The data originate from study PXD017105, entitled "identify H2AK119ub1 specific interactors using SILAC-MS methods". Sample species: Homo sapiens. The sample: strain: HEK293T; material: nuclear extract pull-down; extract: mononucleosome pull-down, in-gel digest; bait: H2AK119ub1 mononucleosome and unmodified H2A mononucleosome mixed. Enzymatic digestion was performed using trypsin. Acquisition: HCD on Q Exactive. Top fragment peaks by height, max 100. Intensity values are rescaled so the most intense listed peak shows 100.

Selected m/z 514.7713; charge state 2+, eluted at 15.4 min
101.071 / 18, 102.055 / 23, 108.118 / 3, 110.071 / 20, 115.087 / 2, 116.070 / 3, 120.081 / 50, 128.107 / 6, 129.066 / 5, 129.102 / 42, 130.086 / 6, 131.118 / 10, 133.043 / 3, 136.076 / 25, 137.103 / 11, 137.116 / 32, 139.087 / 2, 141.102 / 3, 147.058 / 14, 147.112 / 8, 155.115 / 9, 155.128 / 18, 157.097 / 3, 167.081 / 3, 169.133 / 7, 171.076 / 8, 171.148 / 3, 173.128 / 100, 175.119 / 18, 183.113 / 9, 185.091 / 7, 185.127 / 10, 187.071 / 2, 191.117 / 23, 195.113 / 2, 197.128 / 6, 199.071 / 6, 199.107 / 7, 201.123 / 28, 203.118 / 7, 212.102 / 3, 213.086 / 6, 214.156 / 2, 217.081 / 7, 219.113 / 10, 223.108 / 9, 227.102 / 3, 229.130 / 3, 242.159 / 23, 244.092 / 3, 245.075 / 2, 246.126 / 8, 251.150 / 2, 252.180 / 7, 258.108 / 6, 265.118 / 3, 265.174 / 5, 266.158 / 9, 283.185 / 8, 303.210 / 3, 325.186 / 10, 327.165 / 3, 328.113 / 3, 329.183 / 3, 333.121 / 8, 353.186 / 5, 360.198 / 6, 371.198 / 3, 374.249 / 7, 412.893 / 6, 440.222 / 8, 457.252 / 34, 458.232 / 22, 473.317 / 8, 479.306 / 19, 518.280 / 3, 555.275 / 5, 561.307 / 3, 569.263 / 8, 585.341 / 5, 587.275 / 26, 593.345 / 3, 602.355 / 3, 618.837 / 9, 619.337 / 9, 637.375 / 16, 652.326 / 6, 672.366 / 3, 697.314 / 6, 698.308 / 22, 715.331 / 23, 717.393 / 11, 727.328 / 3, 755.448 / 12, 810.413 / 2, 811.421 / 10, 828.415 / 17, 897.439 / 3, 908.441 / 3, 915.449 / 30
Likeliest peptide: LSLQESESK[+8.0142]
Estimated probability: 0.99
Runners-up: -
Mods: a heavy SILAC label on K9 | Molecular formula: C36[13C]6H73N9[15N]2O18 | Calculated monoisotopic mass: 1027.5277 Da | Precursor mass error: +0.3 ppm | Backbone bonds with an ion: 8 of 8 | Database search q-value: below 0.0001 | Protein match: Bromodomain adjacent to zinc finger domain protein 1A (BAZ1A, Q9NRL2) | Order not fixed by the main ion series: none
Annotated peaks: 101.071: immonium Q | 102.055: immonium E | 137.116: y1-H2O | 155.128: y1 | 173.128: a2 | 183.113: b2-H2O | 201.123: b2 | 242.159: y2 | 329.183: internal SLQ | 353.186: y3-H2O | 371.198: y3 | 440.222: y4-H2O | 458.232: y4 | 569.263: y5-H2O | 587.275: y5 | 698.308: y6-NH3 | 715.331: y6 | 810.413: y7-H2O | 828.415: y7 | 897.439: y8-H2O | 915.449: y8